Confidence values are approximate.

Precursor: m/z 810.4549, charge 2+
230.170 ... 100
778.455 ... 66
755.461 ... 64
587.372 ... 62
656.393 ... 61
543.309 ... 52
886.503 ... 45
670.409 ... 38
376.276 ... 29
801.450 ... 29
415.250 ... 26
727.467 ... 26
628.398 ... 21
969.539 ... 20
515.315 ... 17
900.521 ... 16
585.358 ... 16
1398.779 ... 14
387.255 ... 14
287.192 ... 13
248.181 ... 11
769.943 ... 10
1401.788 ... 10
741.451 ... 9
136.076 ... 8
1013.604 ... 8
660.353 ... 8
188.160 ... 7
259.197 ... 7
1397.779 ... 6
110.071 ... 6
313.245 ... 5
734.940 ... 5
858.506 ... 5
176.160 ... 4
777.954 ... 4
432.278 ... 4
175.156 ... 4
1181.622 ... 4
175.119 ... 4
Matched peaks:
m/z 230.170: cleaved tag
m/z 778.455: precursor-CH4SO 2+
m/z 755.461: b5
m/z 587.372: y3
m/z 656.393: b4
m/z 543.309: b3
m/z 886.503: b6
m/z 670.409: y4-CH4SO
m/z 376.276: y1
m/z 801.450: precursor-H2O 2+
m/z 415.250: b2
m/z 727.467: a5
m/z 628.398: a4
m/z 969.539: b7-CH4SO
m/z 515.315: a3
m/z 900.521: y6-CH4SO
m/z 387.255: a2
m/z 287.192: b1
m/z 1013.604: y7-CH4SO
m/z 259.197: a1
m/z 858.506: a6
Suggested sequence: [TMT6plex]-GQQLVMM[Oxidation]PNK[TMT6plex], near certain, 98%
Molecular formula: C64[13C]8H124N16[15N]2O19S2
Calculated mass: 1618.8941 Da
Mass error: +0.7 ppm
Neutral mass: 1618.895 Da
Stretches of unproven order: P8-N9

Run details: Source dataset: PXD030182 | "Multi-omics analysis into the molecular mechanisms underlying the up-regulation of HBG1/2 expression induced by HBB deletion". Sample: Homo sapiens. Sample details: strain: HUDEP2; material: cells; mixed conditions: wild type and HBB knockout. Proteins were cut into peptides with trypsin. How were the spectra acquired? On LTQ Orbitrap, using HCD.